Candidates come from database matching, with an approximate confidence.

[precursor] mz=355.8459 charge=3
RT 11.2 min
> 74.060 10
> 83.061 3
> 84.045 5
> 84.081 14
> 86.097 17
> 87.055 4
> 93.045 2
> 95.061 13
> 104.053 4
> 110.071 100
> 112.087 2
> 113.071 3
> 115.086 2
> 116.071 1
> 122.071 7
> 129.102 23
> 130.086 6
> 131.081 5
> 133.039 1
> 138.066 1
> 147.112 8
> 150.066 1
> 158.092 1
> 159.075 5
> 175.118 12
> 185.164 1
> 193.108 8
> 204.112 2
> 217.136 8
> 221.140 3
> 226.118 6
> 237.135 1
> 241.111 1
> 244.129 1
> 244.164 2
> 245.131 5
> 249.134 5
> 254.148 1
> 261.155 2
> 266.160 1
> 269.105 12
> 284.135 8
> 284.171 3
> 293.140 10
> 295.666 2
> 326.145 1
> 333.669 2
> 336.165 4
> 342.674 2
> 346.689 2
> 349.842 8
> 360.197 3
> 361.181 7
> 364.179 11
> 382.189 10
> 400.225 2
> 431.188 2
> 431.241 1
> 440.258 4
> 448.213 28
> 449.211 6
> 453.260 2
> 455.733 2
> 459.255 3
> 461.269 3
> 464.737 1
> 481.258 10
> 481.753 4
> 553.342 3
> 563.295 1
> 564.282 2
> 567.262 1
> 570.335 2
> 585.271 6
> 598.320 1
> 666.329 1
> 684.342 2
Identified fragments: 110.071 = Imm-H | 448.213 = y4 | 86.097 = Imm-L/I | 175.118 = y1 | 269.105 = b2 | 364.179 = b3-H2O | 382.189 = b3 | 481.258 = b4 | 293.140 = y5++ | 349.842 = parent-H2O+++ | 217.136 = ML-CO internal | 284.135 = y5-H2O++ | 361.181 = y3 | 585.271 = y5 | 84.045 = Imm-E-H2O | 245.131 = ML internal | 104.053 = Imm-M | 453.260 = a4 | 342.674 = y6++ | 333.669 = y6-H2O++ | 112.087 = Imm-R-NH3 | 684.342 = y6 | 455.733 = y8-H2O++ | 431.188 = y4-NH3 | 241.111 = a2 | 464.737 = y8++ | 666.329 = y6-H2O | 158.092 = y1-NH3 | 237.135 = VH internal | 567.262 = y5-H2O
Peptide: HMLVHSGER
Est. probability: 99%
Molecular formula: C44H72N16O13S
Calculated mass: 1064.5185 Da
Explained intensity: 59%
Residues whose order the peaks leave open: G7-E8

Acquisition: This sample is of Homo sapiens origin. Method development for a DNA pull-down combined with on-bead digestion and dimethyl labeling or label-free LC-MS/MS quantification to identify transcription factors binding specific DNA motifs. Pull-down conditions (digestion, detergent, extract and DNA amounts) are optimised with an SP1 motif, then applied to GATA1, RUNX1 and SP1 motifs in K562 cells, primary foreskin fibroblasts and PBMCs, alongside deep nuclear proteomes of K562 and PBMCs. Protein cleavage by trypsin. Peptides were fragmented with HCD.